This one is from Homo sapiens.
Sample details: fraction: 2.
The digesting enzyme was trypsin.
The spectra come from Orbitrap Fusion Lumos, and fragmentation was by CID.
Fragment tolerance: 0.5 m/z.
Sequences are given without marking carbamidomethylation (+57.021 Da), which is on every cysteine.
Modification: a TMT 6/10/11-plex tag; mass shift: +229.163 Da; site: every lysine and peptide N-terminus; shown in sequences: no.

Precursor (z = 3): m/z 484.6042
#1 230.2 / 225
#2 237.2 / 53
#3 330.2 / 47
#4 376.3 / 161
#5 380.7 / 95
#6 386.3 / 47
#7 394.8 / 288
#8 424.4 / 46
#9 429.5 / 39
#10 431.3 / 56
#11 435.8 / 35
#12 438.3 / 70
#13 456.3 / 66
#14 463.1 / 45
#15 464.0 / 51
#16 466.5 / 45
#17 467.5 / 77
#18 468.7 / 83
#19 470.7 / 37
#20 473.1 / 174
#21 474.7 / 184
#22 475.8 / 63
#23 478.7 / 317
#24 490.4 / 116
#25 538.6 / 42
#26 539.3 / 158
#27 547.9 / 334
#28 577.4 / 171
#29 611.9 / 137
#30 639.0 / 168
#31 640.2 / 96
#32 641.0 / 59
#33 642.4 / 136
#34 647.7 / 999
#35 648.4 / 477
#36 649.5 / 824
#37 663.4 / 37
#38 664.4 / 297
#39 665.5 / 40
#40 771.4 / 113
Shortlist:
* SRWESSNK: 0.99
Mods: only the fixed ones
Molecular formula: C57[13C]8H104N16[15N]2O19
Theoretical neutral mass: 1450.7934 Da
Precursor mass error: -1.8 ppm
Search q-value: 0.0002
Species: Homo sapiens
Residues whose order the peaks leave open: S1-R2, S6-N7
Interpreted peaks:
#1 230.2 / 225 ?
#2 237.2 / 53 b2 2+
#3 330.2 / 47 b3 2+
#4 376.3 / 161 y1
#5 380.7 / 95 ?
#6 386.3 / 47 ?
#7 394.8 / 288 b4 2+
#8 424.4 / 46 ?
#9 429.5 / 39 ?
#10 431.3 / 56 ?
#11 435.8 / 35 ?
#12 438.3 / 70 b5 2+
#13 456.3 / 66 b2-NH3
#14 463.1 / 45 ?
#15 464.0 / 51 ?
#16 466.5 / 45 ?
#17 467.5 / 77 ?
#18 468.7 / 83 ?
#19 470.7 / 37 ?
#20 473.1 / 174 ?
#21 474.7 / 184 ?
#22 475.8 / 63 ?
#23 478.7 / 317 parent-H2O 3+
#24 490.4 / 116 y2 or y6 2+
#25 538.6 / 42 ?
#26 539.3 / 158 ?
#27 547.9 / 334 ?
#28 577.4 / 171 y3
#29 611.9 / 137 ?
#30 639.0 / 168 ?
#31 640.2 / 96 ?
#32 641.0 / 59 ?
#33 642.4 / 136 b3-NH3
#34 647.7 / 999 ?
#35 648.4 / 477 ?
#36 649.5 / 824 ?
#37 663.4 / 37 ?
#38 664.4 / 297 y4
#39 665.5 / 40 y4 isotope
#40 771.4 / 113 b4-NH3